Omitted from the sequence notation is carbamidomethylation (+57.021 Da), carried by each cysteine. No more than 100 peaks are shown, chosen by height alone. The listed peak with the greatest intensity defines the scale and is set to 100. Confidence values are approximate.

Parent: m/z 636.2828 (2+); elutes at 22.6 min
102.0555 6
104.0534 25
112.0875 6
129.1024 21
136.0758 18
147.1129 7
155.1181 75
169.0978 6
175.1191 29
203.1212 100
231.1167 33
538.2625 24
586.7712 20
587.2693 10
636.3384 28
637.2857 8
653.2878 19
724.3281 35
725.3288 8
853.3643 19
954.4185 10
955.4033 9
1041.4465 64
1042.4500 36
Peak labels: 102.0555 imm. E, 104.0534 imm. M, 112.0875 imm. R-17, 136.0758 imm. Y, 175.1191 y1, 203.1212 a2, 231.1167 b2, 538.2625 y4, 653.2878 y5, 724.3281 y6, 725.3288 y6 M+1, 853.3643 y7, 954.4185 y8, 1041.4465 y9, 1042.4500 y9 M+1
Best hit: VMSTEADYAER - 0.99
PTMs: none
Calculated monoisotopic mass: 1270.5500 Da
Intensity explained: 70%
Protein match: Mannonate dehydratase (uxuA, A1BC77)
Organism: Paracoccus denitrificans
Residues the ladder does not order: V1-M2, Y8-E10

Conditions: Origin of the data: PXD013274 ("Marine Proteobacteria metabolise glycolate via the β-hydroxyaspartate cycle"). Sample organism: Paracoccus denitrificans PD1222. Conditions of this sample: strain: PD1222; material: cells; time: mid-exponential phase; extract: SDS lysate, tryptic peptides (SP3). Cleaved with trypsin. For these measurements the instrument was Q Exactive.